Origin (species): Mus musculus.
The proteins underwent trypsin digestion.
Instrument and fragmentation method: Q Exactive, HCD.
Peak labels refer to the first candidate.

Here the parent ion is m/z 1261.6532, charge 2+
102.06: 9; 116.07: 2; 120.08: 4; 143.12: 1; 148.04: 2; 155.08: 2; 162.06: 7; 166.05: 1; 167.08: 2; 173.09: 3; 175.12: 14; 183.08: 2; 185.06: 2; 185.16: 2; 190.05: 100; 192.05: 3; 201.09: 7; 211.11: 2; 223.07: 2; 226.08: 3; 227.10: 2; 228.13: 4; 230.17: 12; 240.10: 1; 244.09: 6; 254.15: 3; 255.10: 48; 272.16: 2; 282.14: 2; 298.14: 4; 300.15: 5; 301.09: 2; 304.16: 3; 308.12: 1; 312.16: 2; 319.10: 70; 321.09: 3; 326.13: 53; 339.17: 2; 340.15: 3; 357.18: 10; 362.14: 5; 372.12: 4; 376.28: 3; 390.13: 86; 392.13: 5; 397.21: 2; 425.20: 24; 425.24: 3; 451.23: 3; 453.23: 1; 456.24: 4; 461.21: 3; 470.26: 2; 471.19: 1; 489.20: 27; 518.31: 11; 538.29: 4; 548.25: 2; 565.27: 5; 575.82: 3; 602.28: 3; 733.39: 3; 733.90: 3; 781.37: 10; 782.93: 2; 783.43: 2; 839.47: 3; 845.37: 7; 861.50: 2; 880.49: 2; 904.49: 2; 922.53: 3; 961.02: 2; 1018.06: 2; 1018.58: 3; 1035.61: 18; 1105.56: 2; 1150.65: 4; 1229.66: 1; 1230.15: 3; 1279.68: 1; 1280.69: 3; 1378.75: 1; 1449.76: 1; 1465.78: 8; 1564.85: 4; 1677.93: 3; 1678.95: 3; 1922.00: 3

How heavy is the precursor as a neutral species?
The m/z less the proton mass (1.00728), all multiplied by 2, is 2521.292 Da.

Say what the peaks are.
175.12 y1+ +R | 304.16 y2+ +E | 451.23 y3+ +F | 565.27 y4+ +N | 922.53 y5+ +K(tmt) | 1035.61 y6+ +L | 1150.65 y7+ +D | 1279.68 y8+ +E | 1378.75 y9+ +V | 1465.78 y10+ +S | 733.39 y10++ | 1564.85 y11+ +V | 782.93 y11++ | 1677.93 y12+ +L | 839.47 y12++ | 961.02 y14++ +NE | 190.05 b1+ +(ac)-M(ox) | 319.10 b2+ +E | 390.13 b3+ +A | 489.20 b4+ +V | 602.28 b5+ +L | 845.37 b7+ +NE | 548.25 y4-NH3+ | 1018.58 y6-NH3+ | 255.10 b2-CH4SO+ | 301.09 b2-H2O+ | 326.13 b3-CH4SO+ | 372.12 b3-H2O+ | 425.20 b4-CH4SO+ | 471.19 b4-H2O+ | 538.29 b5-CH4SO+ | 781.37 b7-CH4SO+ | 162.06 a1+ | 362.14 a3+ | 461.21 a4+ | 1229.66 precursor-CH4SO++ | 173.09 int. EA-CO | 183.08 int. EA-H2O | 201.09 int. EA | 226.08 int. NE-H2O | 228.13 int. LN | 244.09 int. NE | 282.14 int. EAV-H2O | 300.15 int. EAV | 339.17 int. LNE-H2O | 357.18 int. LNE | 456.24 int. VLNE | 470.26 int. LNEL | 102.06 Imm-E | 120.08 Imm-F | 230.17 cleaved tag | 733.90 y10++ iso1 | 783.43 y11++ iso1 | 1230.15 precursor-CH4SO++ iso1

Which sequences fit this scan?
(ac)-M(ox)EAVLNELVSVEDLK(tmt)NFER
How sure: 0.99
Could also be: n/a

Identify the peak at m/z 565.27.
The signal at m/z 565.27 corresponds to y4+, namely the last 4 residues (NFER), charge 1+.